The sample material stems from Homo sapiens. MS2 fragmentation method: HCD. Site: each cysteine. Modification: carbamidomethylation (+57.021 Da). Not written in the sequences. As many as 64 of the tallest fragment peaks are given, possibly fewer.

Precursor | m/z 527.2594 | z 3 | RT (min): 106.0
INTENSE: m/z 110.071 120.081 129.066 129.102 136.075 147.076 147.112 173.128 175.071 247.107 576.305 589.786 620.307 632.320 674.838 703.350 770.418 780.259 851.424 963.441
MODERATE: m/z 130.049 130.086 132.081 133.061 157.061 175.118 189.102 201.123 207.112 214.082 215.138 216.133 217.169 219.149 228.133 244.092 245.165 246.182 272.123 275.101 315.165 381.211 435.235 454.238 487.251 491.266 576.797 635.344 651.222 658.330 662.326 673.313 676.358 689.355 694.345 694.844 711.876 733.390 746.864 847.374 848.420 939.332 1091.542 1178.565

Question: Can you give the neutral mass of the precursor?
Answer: The expression (m/z − 1.00728) × 3 evaluates to 1578.756 Da.

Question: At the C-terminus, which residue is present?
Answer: Lysine, symbol K.

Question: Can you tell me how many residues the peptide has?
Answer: Number of residues: 15.

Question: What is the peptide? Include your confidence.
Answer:
1. SSGGLSKDDIENMVK 99%

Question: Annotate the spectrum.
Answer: a(2) 147.076; y(1)-H2O 129.102; y(13) 2+ 703.350; y(1) 147.112; y(8) 963.441; b(2) 175.071; y(10) 2+ 589.786; y(12) 2+ 674.838; y(5) 620.307; y(1)-NH3 130.086; y(2) 246.182; y(14) 2+ 746.864; y(6) 733.390; y(4) 491.266; b(2)-H2O 157.061; b(9) 847.374; y(10) 1178.565; b(3)-H2O 214.082; y(9) 1091.542; internal SGGL 315.165; y(13)-NH3 2+ 694.844; y(13)-H2O 2+ 694.345; internal GGL 228.133; y(7) 848.420

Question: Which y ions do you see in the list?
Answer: y1, y2, y4, y5, y6, y7, y8, y9, y10, y12, y13 and y14.

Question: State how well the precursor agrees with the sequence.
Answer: That is an error of +0.3 ppm, since the calculated m/z is 527.2593.

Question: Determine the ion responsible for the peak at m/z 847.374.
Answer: Assignment for m/z 847.374: b(9), i.e. the first 9 residues (SSGGLSKDD), charge 1+.

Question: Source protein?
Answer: Stress-70 protein, mitochondrial (HSPA9, P38646), residues 549 to 563.